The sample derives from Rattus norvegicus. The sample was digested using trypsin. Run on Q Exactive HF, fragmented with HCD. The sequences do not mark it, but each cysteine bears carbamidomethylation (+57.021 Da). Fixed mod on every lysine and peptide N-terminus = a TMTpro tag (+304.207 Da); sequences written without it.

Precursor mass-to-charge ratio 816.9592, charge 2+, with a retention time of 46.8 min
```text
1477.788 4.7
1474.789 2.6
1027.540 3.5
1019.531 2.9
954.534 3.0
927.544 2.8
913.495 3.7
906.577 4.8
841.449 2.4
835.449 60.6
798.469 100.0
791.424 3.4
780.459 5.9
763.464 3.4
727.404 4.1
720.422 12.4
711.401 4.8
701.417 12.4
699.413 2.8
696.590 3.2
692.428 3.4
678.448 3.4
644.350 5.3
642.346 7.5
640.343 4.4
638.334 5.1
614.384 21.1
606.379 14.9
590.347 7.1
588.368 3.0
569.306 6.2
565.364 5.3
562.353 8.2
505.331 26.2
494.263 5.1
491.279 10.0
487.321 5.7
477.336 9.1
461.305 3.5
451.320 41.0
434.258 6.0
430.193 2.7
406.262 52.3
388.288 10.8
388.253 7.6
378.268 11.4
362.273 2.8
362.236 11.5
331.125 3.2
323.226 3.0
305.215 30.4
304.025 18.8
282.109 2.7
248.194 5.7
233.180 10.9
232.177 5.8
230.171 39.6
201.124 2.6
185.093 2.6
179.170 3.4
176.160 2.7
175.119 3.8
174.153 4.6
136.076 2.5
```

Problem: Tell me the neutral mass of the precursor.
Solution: M = (m/z − 1.00728) × 2 = 1631.904 Da.

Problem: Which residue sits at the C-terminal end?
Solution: K, that is, lysine.

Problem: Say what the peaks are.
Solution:
136.076  imm(Y)
185.093  int(PS)
201.124  int(VT)
305.215  intact tag
331.125  int(TND)
378.268  a1
406.262  b1
430.193  int(VTND)
451.320  y1
477.336  a2
487.321  b2-18
505.331  b2
588.368  b3-18
606.379  b3
614.384  y2
692.428  a4
701.417  y3
720.422  b4
780.459  y4-18
798.469  y4
835.449  b5
913.495  y5
1019.531  b7
1027.540  y6

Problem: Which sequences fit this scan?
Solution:
1. TVTNDPSYK (confidence 0.99)
Likely co-fragmented peptide: EGVHGGLINK (2+), giving b2 491.279, y2 565.364, b3 590.347, y3 678.448, b4 727.404, b6 841.449, b7 954.534